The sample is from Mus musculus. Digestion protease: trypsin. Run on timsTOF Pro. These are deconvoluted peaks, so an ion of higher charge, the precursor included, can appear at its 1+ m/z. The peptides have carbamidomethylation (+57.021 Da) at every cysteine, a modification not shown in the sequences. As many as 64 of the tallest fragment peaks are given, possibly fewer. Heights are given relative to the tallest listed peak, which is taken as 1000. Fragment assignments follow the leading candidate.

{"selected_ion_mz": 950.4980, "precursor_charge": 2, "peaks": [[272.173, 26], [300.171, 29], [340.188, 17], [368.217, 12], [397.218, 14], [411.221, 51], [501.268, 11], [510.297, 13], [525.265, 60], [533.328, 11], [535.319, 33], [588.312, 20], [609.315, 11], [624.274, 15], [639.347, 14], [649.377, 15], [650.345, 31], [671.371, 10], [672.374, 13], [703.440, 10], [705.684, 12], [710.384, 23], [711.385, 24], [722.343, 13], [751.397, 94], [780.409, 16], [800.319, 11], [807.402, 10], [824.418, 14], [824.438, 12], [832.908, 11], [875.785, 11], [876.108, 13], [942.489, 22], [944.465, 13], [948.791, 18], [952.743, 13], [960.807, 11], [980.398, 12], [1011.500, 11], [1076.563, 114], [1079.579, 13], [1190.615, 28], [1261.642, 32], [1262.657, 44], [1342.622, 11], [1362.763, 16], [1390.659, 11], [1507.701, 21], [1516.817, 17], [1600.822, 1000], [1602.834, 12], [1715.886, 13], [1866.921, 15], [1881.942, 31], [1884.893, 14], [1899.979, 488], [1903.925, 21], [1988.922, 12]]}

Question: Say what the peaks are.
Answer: 272.173 -> a2, 300.171 -> b2, 340.188 -> int. PLE, 397.218 -> b3, 411.221 -> int. PLEA, 510.297 -> b4, 525.265 -> int. PLEAN, 535.319 -> y4, 639.347 -> b5, 650.345 -> y5, 710.384 -> b6, 751.397 -> y6, 807.402 -> b7-NH3, 824.438 -> b7, 1076.563 -> y9, 1190.615 -> y10, 1261.642 -> y11, 1262.657 -> y11 isotope, 1390.659 -> y12, 1600.822 -> y14, 1899.979 -> precursor

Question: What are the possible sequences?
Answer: WLPLEANPEVTN[Deamidated]QFLK
Match confidence: strong, 95%

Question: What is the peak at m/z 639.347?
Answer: Identity of m/z 639.347: b5 - the first 5 residues (WLPLE), charge 1+.

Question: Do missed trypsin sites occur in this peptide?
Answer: Missed sites: 0.

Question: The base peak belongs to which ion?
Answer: m/z 1600.822 represents y14, namely the last 14 residues (PLEANPEVTNQFLK), charge 1+.